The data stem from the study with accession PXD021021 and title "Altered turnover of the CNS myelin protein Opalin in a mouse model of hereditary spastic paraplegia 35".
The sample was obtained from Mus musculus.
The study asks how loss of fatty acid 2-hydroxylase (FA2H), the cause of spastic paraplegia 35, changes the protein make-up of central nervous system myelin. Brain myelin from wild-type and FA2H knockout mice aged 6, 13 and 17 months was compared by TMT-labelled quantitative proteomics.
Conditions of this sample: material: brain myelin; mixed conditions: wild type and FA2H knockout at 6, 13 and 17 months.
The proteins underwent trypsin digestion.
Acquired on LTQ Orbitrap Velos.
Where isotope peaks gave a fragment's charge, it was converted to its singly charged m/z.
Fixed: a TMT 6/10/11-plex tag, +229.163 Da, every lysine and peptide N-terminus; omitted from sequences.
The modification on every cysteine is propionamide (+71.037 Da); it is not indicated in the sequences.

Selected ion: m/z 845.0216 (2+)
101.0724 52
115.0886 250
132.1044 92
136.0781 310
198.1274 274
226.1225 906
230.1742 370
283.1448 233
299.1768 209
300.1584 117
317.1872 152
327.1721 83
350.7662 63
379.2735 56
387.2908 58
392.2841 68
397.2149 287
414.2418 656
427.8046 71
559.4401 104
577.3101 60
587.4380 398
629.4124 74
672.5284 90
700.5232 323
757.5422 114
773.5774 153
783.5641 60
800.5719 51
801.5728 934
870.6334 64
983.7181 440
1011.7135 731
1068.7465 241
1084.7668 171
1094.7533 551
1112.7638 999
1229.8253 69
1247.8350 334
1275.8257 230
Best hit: KLTPITYPQGL
Probability correct: 0.99
Molecular formula: C74[13C]8H135N15[15N]2O20
Calculated monoisotopic mass: 1688.0278 Da
Intensity explained: 89%
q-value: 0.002
From protein: Ras-related C3 botulinum toxin substrate 1 (Rac1, P63001)
Species: Mus musculus
Neutral mass: 1688.029 Da
Termini: one end was not made by the enzyme
Peaks accounted for: [(101.0724, "Imm-Q"), (132.1044, "y1"), (136.0781, "Imm-Y"), (198.1274, "internal PQ-CO"), (226.1225, "internal PQ"), (230.1742, "cleaved tag"), (283.1448, "internal PQG"), (299.1768, "y3-H2O"), (300.1584, "y3-NH3"), (317.1872, "y3"), (397.2149, "y4-NH3"), (414.2418, "y4"), (559.4401, "a1"), (577.3101, "y5"), (587.4380, "b1"), (629.4124, "b7-H2O^2"), (672.5284, "a2"), (700.5232, "b2"), (773.5774, "a3"), (783.5641, "b3-H2O"), (801.5728, "b3"), (983.7181, "a5"), (1011.7135, "b5"), (1084.7668, "a6"), (1094.7533, "b6-H2O"), (1112.7638, "b6"), (1247.8350, "a7"), (1275.8257, "b7")]